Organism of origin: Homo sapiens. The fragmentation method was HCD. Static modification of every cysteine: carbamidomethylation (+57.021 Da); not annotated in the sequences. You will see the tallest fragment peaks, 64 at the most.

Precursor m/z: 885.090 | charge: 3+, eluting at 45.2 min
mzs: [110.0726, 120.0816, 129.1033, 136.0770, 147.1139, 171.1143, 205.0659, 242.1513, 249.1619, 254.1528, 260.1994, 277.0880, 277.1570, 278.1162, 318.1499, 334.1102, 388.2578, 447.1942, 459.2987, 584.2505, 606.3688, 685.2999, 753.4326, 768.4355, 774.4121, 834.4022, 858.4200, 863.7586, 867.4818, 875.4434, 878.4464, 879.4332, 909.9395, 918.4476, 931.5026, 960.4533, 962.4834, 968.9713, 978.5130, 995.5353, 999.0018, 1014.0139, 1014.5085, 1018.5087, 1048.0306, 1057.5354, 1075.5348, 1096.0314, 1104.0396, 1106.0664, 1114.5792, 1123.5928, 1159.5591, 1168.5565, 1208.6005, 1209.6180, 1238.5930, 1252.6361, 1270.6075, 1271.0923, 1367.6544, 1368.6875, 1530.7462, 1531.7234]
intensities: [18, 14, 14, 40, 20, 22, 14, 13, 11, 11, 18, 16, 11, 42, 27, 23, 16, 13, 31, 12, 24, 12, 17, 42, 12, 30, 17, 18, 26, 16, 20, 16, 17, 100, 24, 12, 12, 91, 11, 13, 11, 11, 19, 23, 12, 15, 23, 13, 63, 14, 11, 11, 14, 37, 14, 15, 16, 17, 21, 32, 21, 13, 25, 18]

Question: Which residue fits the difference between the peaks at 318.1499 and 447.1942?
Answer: Difference 129.0443, in line with glutamate (E) (residue mass 129.0426).

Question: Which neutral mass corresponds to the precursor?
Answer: Multiplying (m/z − 1.00728) by 3 gives a neutral mass of 2652.248 Da.

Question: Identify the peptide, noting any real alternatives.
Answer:
1) IGM[Oxidation]EGNVTPAHYDEQQNFFAQIK (99%)

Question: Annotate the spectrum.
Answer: y15²⁺ 918.4476 | y16²⁺ 968.9713 | y19²⁺ 1104.0396 | imm. Y 136.0770 | y20²⁺ 1168.5565 | y4 459.2987 | y13²⁺ 834.4022 | b3 318.1499 | y7 867.4818 | y12 1530.7462 | y5 606.3688 | y17²⁺ 1018.5087 | y18²⁺ 1075.5348 | internal GM[Oxidation]E 334.1102 | b2 171.1143 | y11 1367.6544 | y22²⁺ 1270.6075 | y1 147.1139 | precursor-CH4SO³⁺ 863.7586 | y2 260.1994 | imm. H 110.0726 | y15-NH3²⁺ 909.9395 | y10 1252.6361 | y6 753.4326 | internal M[Oxidation]E 277.0880 | y22-CH4SO²⁺ 1238.5930 | y3 388.2578 | y20-H2O²⁺ 1159.5591 | y1-H2O 129.1033 | imm. F 120.0816 | internal GM[Oxidation] 205.0659 | internal QI 242.1513 | y8 995.5353 | b4 447.1942 | internal PAHYD 584.2505 | y16-NH3²⁺ 960.4533 | b3-CH4SO 254.1528 | y9 1123.5928 | y8-NH3 978.5130